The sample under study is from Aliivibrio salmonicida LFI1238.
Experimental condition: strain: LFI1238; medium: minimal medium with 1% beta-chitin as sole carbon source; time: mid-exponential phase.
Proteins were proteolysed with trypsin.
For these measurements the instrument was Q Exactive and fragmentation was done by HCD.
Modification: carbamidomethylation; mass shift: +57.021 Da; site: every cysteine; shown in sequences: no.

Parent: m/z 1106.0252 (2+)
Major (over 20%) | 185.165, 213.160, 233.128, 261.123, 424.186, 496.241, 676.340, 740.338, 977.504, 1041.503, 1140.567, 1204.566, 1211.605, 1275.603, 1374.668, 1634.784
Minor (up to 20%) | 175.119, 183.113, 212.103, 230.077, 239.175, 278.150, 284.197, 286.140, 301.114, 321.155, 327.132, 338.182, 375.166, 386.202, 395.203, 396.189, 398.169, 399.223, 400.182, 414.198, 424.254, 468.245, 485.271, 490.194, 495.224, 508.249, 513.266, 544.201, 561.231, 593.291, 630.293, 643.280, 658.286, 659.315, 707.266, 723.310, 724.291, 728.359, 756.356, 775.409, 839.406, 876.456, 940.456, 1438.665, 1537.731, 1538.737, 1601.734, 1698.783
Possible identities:
#1 IVADNPYYAYTTVPASM(+15.99)YR | 99%
Modified residues: oxidation on M17
Formula: C101H147N23O31S
Backbone bonds with an ion: 15 of 18
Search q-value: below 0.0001
Taxon: Aliivibrio salmonicida
Labelled peaks: 740.338 -> y6; 676.340 -> y6-CH4SO; 1211.605 -> y11-CH4SO; 1140.567 -> y10-CH4SO; 977.504 -> y9-CH4SO; 1204.566 -> y10; 1275.603 -> y11; 1634.784 -> y14-CH4SO; 1041.503 -> y9; 185.165 -> a2; 233.128 -> int PY-CO; 1374.668 -> y12-CH4SO; 213.160 -> b2; 424.186 -> int PYY; 261.123 -> int PY; 496.241 -> b5-NH3; 876.456 -> y8-CH4SO; 301.114 -> int ADN; 1438.665 -> y12; 940.456 -> y8; 495.224 -> int PYYA; 775.409 -> y7-CH4SO; 839.406 -> y7; 1698.783 -> y14; 513.266 -> b5; 756.356 -> b7-NH3; 1538.737 -> y13-CH4SO 13C; 593.291 -> b6-NH3; 1537.731 -> y13-CH4SO; 400.182 -> int VADN; 375.166 -> int NPY; 175.119 -> y1; 230.077 -> int DN; 399.223 -> b4; 658.286 -> int PYYAY; 338.182 -> y2; 398.169 -> int YYA; 284.197 -> b3; 490.194 -> int DNPY; 723.310 -> y6-NH3; 643.280 -> y5; 321.155 -> y2-NH3; 327.132 -> int YY; 485.271 -> a5; 212.103 -> int NP; 1601.734 -> y13; 286.140 -> int VAD; 508.249 -> y4-CH4SO; 561.231 -> int YYAY